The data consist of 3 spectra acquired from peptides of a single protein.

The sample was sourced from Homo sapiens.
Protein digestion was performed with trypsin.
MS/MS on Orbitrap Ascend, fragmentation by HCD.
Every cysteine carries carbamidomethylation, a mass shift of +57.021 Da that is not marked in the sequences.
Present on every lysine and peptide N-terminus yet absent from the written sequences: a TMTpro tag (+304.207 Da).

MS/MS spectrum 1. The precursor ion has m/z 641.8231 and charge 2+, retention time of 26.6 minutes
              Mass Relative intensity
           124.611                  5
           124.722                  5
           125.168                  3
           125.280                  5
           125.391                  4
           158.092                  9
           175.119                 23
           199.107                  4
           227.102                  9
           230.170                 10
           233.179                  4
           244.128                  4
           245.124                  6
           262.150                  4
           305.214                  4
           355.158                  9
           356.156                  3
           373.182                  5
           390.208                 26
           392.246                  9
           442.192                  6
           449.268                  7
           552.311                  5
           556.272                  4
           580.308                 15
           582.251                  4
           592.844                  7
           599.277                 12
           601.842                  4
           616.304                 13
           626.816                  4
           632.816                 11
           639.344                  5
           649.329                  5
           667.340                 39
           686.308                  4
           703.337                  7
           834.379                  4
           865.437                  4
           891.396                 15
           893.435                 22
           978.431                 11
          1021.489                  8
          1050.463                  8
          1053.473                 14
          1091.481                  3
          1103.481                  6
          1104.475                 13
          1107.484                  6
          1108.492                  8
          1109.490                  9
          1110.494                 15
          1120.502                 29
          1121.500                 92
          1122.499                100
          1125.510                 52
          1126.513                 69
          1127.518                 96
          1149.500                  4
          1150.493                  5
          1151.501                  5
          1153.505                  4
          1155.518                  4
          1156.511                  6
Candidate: SGMSPEQSR (high)
What each peak is:
- y1, 175.119
- y2, 262.150
- y3, 390.208
- y5, 616.304
- y6, 703.337
- y7, 834.379
- y8, 891.396
- b1, 392.246
- b2, 449.268
- b3, 580.308
- b4, 667.340
- b6, 893.435
- b7, 1021.489
- y1-NH3, 158.092
- y2-NH3, 245.124
- y3-NH3, 373.182
- y5-NH3, 599.277
- y6-NH3, 686.308
- b4-H2O, 649.329
- a3, 552.311
- a4, 639.344
- a6, 865.437
- precursor-H2O(2+), 632.816
- PEQ internal, 355.158
- SPEQ internal, 442.192
- whole tag, 305.214

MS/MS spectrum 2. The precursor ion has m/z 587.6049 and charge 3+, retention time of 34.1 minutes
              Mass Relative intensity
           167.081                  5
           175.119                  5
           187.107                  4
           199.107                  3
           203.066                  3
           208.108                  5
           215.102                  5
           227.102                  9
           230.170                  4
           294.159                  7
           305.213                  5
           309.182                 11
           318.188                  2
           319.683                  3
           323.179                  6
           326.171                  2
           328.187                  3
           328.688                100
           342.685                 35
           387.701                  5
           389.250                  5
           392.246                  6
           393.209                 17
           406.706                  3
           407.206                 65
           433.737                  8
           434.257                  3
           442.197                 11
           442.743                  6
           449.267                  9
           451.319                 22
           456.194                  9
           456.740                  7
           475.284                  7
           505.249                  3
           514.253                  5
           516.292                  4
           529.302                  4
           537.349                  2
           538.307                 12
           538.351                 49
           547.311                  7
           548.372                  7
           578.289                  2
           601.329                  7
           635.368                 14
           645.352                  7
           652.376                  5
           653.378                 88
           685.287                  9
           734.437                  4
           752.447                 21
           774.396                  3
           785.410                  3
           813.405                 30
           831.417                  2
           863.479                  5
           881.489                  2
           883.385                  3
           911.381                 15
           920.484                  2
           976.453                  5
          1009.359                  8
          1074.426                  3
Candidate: SGS[Phospho]S[Phospho]PEVDSK (fairly high)
What each peak is:
- y1, 451.319
- y2, 538.351
- y3, 653.378
- y4, 752.447
- y5, 881.489
- y9(2+), 685.287
- b1, 392.246
- b2, 449.267
- b6, 1009.359
- y3-H2O, 635.368
- y3-H2O(2+), 318.188
- y4-H2O, 734.437
- y5-H2O, 863.479
- b6-H3PO4, 911.381
- PEV internal, 326.171
- whole tag, 305.213

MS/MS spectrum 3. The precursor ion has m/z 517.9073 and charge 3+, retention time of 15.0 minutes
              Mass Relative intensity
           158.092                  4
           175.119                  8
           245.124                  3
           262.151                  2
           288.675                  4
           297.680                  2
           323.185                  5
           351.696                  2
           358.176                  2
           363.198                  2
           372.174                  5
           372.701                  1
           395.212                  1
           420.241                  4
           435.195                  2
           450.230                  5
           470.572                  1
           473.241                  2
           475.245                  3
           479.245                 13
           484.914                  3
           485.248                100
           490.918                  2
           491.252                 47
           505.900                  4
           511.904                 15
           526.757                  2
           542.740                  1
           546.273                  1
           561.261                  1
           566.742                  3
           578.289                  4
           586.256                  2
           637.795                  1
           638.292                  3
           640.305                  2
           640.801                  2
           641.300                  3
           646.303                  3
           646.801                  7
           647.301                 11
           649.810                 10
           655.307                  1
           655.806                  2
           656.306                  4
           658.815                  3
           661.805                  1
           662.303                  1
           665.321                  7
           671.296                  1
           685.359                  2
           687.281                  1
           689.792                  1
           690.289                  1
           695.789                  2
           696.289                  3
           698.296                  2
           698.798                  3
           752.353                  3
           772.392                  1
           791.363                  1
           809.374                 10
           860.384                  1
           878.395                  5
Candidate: DRS[Phospho]GSSQSTSR (high)
What each peak is:
- y1, 175.119
- y2, 262.151
- y3, 363.198
- y4, 450.230
- y5, 578.289
- y6, 665.321
- y7, 752.353
- y8, 809.374
- y10(2+), 566.742
- b1, 420.241
- b2(2+), 288.675
- b3(2+), 372.174
- y1-NH3, 158.092
- y2-NH3, 245.124
- y5-NH3, 561.261
- y8-H2O, 791.363
- y9-H3PO4, 878.395
- b3-H3PO4(2+), 323.185
- b4-H3PO4(2+), 351.696
- b5-H3PO4(2+), 395.212
- b5-H2O(2+), 435.195
- b7-H2O(2+), 542.740
- b8-H3PO4(2+), 546.273
- b8-H2O(2+), 586.256
- precursor-H3PO4(3+), 485.248
- precursor-H2O(3+), 511.904

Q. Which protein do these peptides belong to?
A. Serine/arginine repetitive matrix protein 2 (SRRM2, Q9UQ35).